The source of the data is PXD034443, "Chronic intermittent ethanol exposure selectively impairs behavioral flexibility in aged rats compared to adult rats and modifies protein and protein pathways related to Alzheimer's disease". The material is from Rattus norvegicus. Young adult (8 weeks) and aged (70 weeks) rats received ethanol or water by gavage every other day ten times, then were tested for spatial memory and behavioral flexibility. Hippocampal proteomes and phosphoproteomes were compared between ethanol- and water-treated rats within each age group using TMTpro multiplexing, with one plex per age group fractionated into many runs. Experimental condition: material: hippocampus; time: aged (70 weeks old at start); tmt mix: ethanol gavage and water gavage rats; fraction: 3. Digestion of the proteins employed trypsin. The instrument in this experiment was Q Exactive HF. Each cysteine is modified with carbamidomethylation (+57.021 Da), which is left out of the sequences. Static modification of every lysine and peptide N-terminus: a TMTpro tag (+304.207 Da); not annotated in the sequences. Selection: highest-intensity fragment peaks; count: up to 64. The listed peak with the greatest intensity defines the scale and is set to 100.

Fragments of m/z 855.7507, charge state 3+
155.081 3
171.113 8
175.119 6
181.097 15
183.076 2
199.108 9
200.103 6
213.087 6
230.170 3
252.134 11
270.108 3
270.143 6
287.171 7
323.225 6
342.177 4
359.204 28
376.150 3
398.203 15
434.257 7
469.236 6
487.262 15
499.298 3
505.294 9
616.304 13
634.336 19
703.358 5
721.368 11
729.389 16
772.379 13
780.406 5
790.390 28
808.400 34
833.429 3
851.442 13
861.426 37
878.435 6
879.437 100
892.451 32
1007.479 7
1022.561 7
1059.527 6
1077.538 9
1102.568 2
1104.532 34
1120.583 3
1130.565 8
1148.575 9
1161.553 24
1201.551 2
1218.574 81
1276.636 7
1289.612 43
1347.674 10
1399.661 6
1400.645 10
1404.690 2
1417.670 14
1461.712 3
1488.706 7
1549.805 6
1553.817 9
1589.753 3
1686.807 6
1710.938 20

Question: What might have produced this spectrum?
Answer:
* EAESSAPTAQAGGPDYLEQPSR, very strong

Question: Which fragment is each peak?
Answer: 175.119: y1 | 359.204: y3 | 487.262: y4 | 616.304: y5 | 729.389: y6 | 892.451: y7 | 1007.479: y8 | 1104.532: y9 | 1161.553: y10 | 1218.574: y11 | 1289.612: y12 | 1417.670: y13 | 1488.706: y14 | 1589.753: y15 | 1686.807: y16 | 434.257: b1 | 505.294: b2 | 634.336: b3 | 721.368: b4 | 808.400: b5 | 879.437: b6 | 1077.538: b8 | 1148.575: b9 | 1276.636: b10 | 1347.674: b11 | 1404.690: b12 | 1461.712: b13 | 342.177: y3-17 | 1201.551: y11-17 | 1399.661: y13-18 | 1400.645: y13-17 | 703.358: b4-18 | 790.390: b5-18 | 861.426: b6-18 | 1059.527: b8-18 | 1130.565: b9-18 | 780.406: a5 | 851.442: a6 | 1120.583: a9 | 155.081: int(GP) | 171.113: int(PT-28) | 181.097: int(PT-18) | 199.108: int(PT) | 200.103: int(AQ) | 213.087: int(PD) | 252.134: int(APT-18) | 270.108: int(GPD) | 270.143: int(APT) | 376.150: int(PDY) | 398.203: int(PTAQ)

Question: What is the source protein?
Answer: Ubiquitin carboxyl-terminal hydrolase 25 (Usp25, A0A8I5ZPF8), residues 725 to 746.

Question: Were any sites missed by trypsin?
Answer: The peptide contains none.

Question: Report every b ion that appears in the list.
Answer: b1, b2, b3, b4, b5, b6, b8, b9, b10, b11, b12 and b13.

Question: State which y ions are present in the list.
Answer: y1, y3, y4, y5, y6, y7, y8, y9, y10, y11, y12, y13, y14, y15 and y16.